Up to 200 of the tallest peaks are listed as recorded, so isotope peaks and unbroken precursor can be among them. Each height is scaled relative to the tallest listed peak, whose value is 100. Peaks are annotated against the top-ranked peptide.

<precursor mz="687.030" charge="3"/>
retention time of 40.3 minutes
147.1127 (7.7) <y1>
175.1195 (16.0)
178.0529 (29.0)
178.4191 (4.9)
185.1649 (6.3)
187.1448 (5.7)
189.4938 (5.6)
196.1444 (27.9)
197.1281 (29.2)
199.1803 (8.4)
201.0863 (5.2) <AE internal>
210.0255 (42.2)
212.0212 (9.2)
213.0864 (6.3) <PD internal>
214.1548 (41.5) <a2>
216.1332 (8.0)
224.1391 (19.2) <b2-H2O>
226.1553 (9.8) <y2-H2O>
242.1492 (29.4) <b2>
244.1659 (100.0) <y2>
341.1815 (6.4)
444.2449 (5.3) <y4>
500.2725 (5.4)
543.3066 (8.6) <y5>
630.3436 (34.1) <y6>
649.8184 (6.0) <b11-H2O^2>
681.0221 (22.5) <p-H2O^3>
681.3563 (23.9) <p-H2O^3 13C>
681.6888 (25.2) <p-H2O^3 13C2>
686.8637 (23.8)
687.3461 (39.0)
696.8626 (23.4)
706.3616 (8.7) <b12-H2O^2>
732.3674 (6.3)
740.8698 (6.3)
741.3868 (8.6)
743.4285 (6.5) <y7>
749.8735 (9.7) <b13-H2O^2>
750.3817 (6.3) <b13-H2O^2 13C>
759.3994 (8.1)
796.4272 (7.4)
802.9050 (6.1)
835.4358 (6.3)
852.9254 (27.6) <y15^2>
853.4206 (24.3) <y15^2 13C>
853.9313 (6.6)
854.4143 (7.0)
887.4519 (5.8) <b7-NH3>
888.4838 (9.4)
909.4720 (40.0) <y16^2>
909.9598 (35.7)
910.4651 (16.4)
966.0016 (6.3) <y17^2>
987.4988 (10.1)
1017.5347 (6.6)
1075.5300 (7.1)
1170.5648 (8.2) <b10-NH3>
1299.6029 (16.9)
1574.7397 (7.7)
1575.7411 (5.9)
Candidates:
#1 QIITERYPDAEISVAEPK: 0.99
Modifications: none
Taxon: Amycolatopsis mediterranei
Neutral mass: 2058.068 Da

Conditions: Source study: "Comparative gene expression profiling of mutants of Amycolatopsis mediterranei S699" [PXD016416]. Material from Amycolatopsis mediterranei S699 was analysed. Conditions of this sample: material: cells. Proteins were subjected to digestion with trypsin. Data were collected on Q Exactive.